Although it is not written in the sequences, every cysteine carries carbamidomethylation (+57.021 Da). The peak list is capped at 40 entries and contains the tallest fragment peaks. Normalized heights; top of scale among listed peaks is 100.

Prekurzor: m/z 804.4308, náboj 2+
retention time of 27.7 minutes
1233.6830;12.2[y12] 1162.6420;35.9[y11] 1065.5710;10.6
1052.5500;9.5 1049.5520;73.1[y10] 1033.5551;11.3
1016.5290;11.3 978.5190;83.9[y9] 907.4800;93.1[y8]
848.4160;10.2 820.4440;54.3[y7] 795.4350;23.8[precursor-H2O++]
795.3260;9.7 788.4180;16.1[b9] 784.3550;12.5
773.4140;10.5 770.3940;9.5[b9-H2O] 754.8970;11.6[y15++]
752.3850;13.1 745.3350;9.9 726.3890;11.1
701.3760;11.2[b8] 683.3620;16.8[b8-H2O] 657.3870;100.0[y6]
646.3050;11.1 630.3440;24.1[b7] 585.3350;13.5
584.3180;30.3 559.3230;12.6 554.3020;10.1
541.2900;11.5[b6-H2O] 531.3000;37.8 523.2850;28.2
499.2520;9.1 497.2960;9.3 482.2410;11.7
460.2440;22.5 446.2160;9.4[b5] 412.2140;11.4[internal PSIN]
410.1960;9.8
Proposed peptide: VTSSALAASYPSINVK
How sure: 0.99
Mods: none; Molecular formula: C71H118N18O24; Calculated mass: 1606.8566 Da; Mass error: -6.0 ppm; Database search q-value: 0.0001; Specificity: one end was not made by the enzyme; Stretches of unproven order: T2-S4, P11-K16

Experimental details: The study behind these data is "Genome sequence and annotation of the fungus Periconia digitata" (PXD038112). This one is from Periconia digitata. The sample: strain: Y3 (CNCM I-4278); material: mycelium. Digestion: trypsin. Data acquired on timsTOF Pro.